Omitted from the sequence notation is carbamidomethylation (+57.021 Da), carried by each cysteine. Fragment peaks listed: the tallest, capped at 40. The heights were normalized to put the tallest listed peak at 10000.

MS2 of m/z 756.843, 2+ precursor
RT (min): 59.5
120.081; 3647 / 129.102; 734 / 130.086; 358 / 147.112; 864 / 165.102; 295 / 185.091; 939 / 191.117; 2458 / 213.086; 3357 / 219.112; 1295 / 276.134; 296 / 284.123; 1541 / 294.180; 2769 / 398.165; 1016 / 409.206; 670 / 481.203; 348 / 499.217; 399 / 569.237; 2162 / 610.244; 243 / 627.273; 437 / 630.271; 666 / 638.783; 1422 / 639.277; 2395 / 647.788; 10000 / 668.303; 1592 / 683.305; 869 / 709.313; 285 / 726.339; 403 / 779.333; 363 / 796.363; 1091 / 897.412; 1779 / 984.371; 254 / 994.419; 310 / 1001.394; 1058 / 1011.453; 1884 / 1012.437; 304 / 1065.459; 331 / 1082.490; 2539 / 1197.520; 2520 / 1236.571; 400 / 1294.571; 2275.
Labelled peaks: 120.081: imm(F); 129.102: y1-H2O; 130.086: y1-NH3; 147.112: y1; 185.091: int PD-CO; 191.117: a2; 213.086: int PD; 219.112: b2; 284.123: int APD; 294.180: y2; 398.165: int PDAN; 409.206: y3; 499.217: int PDANT; 569.237: y4; 627.273: int PDANTQ; 638.783: y11-H2O 2+; 639.277: y11-NH3 2+; 647.788: y11 2+; 668.303: y5; 683.305: y12 2+; 779.333: y6-NH3; 796.363: y6; 897.412: y7; 994.419: y8-NH3; 1011.453: y8; 1065.459: y9-NH3; 1082.490: y9; 1197.520: y10; 1294.571: y11
Peptide: FAPDANTQVCDFK 0.99
Calculated mass: 1511.6715 Da

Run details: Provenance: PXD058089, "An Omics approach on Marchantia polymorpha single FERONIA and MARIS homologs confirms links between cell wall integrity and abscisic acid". The sample was obtained from Marchantia polymorpha. Sample details: run type: fraction series; material: thallus with rhizoids; pooled conditions: Tak-1, Tak-2, Mpfer-1, Mpmri-1; extract: strong cation exchange fractionation; fraction: SCX fraction 5. The digestion used trypsin. The measurements used Q Exactive Plus as the mass spectrometer and HCD for fragmentation.